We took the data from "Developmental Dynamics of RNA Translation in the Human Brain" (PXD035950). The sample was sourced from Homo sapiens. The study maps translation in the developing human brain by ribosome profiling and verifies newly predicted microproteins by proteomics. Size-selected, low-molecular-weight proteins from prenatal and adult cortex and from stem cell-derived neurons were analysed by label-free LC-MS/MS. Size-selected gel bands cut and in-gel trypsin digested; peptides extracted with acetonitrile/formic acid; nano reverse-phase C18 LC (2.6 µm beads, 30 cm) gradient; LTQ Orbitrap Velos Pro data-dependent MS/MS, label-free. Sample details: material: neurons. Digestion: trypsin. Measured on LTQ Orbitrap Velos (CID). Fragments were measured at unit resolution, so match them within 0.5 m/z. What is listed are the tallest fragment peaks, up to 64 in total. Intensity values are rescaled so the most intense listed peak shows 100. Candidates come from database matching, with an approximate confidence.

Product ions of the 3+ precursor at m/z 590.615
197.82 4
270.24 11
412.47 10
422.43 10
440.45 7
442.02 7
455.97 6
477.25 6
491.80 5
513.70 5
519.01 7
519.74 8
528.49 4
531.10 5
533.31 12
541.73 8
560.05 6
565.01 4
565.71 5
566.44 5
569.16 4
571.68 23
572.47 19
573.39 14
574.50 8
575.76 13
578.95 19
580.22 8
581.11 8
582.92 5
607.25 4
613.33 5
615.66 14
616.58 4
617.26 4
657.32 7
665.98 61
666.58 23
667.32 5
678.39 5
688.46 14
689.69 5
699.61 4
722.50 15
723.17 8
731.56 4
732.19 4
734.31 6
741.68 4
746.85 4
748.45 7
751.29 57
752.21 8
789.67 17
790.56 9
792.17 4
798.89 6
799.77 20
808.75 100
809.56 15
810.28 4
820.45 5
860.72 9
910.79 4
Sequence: GPDGLTAFEATDNQAIK with a sodium ion in place of a proton (+21.982 Da) (unlocalised)
Reliability: fairly high
From protein: Myotrophin (MTPN, P58546)
Position in protein: 98-114
Taxon: Homo sapiens
Neutral mass: 1768.823 Da
Assignments:
b3 270.24
a5 412.47
b5 440.45
b11^2 or b6 541.73
y10^2 580.22
y11^2 615.66
y12^2 665.98
y6 688.46
y13^2 722.50
y14^2 751.29
y7 789.67
y7+i 790.56
y15-18^2 799.77
y15^2 808.75
y8 860.72